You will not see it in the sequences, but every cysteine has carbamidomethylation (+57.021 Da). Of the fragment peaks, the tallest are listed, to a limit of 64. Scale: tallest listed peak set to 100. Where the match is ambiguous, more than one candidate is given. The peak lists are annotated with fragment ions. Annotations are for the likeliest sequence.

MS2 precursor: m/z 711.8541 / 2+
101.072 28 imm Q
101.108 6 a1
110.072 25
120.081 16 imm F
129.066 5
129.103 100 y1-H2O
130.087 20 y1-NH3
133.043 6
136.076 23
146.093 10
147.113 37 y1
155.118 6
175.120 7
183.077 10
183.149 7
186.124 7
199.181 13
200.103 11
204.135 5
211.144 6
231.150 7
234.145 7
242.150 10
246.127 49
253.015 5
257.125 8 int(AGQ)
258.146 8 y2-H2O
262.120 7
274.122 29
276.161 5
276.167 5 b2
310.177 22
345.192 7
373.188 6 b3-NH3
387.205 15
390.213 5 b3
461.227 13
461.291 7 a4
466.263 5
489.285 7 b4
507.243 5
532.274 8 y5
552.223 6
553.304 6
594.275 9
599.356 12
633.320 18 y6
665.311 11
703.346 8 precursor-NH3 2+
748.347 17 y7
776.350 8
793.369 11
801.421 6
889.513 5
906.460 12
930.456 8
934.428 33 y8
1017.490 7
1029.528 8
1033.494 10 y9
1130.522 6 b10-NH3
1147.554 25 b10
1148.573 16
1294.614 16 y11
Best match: KFNVWDTAGQEK, confident, 99%
Elemental formula: C64H95N17O20
Monoisotopic mass: 1421.6939 Da
Precursor mass error: -0.2 ppm
Protein's organism: Homo sapiens
Probably co-isolated: CLLQIQASSGESK (2+, m/z 710.86): 234.145 y2 | 274.122 b2 | 387.205 b3 | 507.243 y5 | 594.275 y6 | 665.311 y7 | 793.369 y8 | 906.460 y9

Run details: The origin of the sample is Homo sapiens. Experimental condition: material: liver tissue; method: LC-MS/MS, Q Exactive HF. Fragmentation mode: HCD.